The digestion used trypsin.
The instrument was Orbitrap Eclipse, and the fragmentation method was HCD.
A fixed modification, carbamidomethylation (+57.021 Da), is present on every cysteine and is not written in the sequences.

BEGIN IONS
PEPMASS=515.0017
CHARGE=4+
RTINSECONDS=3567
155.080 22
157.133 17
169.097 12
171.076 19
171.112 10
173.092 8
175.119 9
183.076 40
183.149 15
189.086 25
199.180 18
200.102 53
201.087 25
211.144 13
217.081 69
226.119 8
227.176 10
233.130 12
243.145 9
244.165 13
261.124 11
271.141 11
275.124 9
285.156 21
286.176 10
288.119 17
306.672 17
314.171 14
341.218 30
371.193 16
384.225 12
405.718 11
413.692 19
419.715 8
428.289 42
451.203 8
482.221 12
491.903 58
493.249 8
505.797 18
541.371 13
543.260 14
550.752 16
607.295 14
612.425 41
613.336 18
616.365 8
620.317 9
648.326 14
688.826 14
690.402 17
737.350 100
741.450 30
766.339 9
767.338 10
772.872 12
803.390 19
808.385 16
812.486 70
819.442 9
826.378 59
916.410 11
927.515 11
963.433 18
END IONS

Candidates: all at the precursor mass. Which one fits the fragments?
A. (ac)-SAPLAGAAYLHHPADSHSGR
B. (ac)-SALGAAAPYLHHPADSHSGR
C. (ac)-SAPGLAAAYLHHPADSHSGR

(ac)-SALGAAAPYLHHPADSHSGR, option B.

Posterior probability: 99%
Identified fragments: y1 at 175.119, y5 at 543.260, y8 at 826.378, y8++ at 413.692, y9 at 963.433, y9++ at 482.221, y10++ at 550.752, y11++ at 607.295, y12++ at 688.826, y13++ at 737.350, y13+++ at 491.903, y14++ at 772.872, y15++ at 808.385, b2 at 201.087, b3 at 314.171, b4 at 371.193, b2-H2O at 183.076, a2 at 173.092, a3 at 286.176, internal GAA at 200.102, internal GAAA at 271.141, internal PYLHH at 648.326
Probable co-eluting peptide: TDAEALPALK [z=2] - b2 at 217.081, b3 at 288.119, y4 at 428.289, y5 at 541.371, y7 at 741.450, y8 at 812.486, y9 at 927.515